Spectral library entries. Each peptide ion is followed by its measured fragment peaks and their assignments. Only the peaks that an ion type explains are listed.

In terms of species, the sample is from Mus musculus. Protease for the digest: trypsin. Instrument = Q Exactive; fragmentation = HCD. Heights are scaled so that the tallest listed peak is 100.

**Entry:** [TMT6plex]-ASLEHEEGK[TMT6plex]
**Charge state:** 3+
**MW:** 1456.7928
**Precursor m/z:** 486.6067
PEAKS
* 102.056, int 7 <imm(E)>
* 110.072, int 100 <imm(H)>
* 230.171, int 25 <intact tag>
* 239.114, int 2 <int(EH-CO)>
* 249.098, int 8 <int(EH-H2O)>
* 267.109, int 8 <int(EH)>
* 273.213, int 3 <a1>
* 301.208, int 10 <b1>
* 360.244, int 4 <a2>
* 375.212, int 2 <b5-H2O++>
* 376.276, int 7 <y1>
* 384.216, int 25 <b5++>
* 388.240, int 22 <b2>
* 414.725, int 3 <y5++>
* 433.298, int 32 <y2>
* 448.737, int 4 <b6++>
* 473.329, int 12 <a3>
* 480.602, int 2 <parent-H2O+++>
* 483.313, int 4 <b3-H2O>
* 501.324, int 22 <b3>
* 544.329, int 6 <y3-H2O>
* 562.341, int 22 <y3>
* 602.373, int 14 <a4>
* 630.367, int 58 <b4>
* 673.372, int 4 <y4-H2O>
* 691.383, int 15 <y4>
Probability: 0.99

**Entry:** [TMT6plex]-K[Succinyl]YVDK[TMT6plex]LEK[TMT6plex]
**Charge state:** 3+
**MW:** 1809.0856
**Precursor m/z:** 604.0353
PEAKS
* 102.055, int 4 <imm(E)>
* 136.076, int 19 <imm(Y)>
* 230.170, int 100 <intact tag>
* 376.276, int 37 <y1>
* 458.282, int 17 <b1>
* 488.334, int 25 <y4++>
* 505.319, int 9 <y2>
* 598.362, int 4 <parent-NH3+++>
* 618.403, int 5 <y3>
* 835.438, int 12 <b4>
Probability: 0.90